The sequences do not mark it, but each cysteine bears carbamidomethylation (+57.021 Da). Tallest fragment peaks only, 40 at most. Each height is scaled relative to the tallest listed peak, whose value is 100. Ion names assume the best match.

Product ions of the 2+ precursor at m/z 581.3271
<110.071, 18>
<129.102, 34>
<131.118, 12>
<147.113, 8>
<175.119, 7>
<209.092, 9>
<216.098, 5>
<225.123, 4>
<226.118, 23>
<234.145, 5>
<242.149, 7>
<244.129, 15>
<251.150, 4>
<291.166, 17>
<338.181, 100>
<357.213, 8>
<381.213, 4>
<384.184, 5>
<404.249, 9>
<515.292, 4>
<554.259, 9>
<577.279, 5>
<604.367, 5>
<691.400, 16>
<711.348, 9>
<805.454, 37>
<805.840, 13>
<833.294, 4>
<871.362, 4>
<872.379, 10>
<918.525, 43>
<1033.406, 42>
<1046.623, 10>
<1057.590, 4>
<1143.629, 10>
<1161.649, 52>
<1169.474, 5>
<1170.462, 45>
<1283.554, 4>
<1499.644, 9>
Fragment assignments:
y1+ +K	147.113
y2+ +S	234.145
y3+ +G	291.166
y4+ +I	404.249
y6+ +SL	604.367
y7+ +S	691.400
y9+ +LN	918.525
y10+ +K	1046.623
b2+ +DK	244.129
b3+ +L	357.213
y1-H2O+	129.102
b2-H2O+	226.118
prec+	1161.649
Proposed peptides:
1) DKLNSSLIGSK - 99%
Formula: C49H88N14O18; Calculated mass: 1160.6401 Da; Mass error: -0.4 ppm; Intensity explained: 39%; Cleavages seen: 9 of 10; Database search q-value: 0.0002; Order taken from the database: S6-L7

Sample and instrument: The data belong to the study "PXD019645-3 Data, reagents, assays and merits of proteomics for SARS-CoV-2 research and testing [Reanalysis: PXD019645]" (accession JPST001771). Recorded for this sample: material: cells. Protease for the digest: trypsin. The peptides were measured on Orbitrap Fusion Lumos.